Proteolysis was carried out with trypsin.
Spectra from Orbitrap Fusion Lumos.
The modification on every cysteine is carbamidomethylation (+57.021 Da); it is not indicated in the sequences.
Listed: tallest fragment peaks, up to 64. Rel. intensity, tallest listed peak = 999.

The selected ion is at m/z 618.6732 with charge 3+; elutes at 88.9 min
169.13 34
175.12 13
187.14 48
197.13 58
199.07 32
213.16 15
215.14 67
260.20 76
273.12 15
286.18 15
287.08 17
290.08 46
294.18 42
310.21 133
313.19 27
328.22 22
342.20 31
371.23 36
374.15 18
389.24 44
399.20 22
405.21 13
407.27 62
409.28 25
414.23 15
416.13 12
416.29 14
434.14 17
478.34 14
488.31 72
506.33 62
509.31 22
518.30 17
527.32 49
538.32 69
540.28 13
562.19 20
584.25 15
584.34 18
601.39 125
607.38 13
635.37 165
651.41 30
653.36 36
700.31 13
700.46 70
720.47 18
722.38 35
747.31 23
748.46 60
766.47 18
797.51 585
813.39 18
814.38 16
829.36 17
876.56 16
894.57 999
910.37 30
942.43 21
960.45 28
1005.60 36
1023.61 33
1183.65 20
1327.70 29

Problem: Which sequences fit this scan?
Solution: LTIAQGSCEPPVLVELK
Confidence: 99%
Not ruled out: none

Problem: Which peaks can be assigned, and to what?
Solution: [(894.57, "y8"), (797.51, "y7"), (635.37, "int PPVLVE"), (310.21, "b3-H2O"), (601.39, "y5"), (260.20, "y2"), (488.31, "y4"), (700.46, "y6"), (538.32, "int PVLVE"), (215.14, "b2"), (407.27, "int PPVL"), (506.33, "int PPVLV"), (197.13, "b2-H2O"), (527.32, "b5"), (187.14, "a2"), (290.08, "int CE"), (389.24, "y3"), (294.18, "int PPV"), (653.36, "b7-H2O"), (1005.60, "y9-H2O"), (371.23, "y3-H2O"), (1023.61, "y9"), (342.20, "int LVE"), (651.41, "int PVLVEL"), (1327.70, "y12"), (960.45, "b9"), (313.19, "int IAQ"), (409.28, "int PVLV"), (328.22, "b3"), (509.31, "b5-H2O"), (942.43, "b9-H2O"), (1183.65, "y10"), (584.34, "b6"), (813.39, "b8-H2O"), (434.14, "int GSCE"), (876.56, "y8-H2O"), (286.18, "int TIA"), (414.23, "int TIAQ"), (213.16, "int VL"), (273.12, "int QGS")]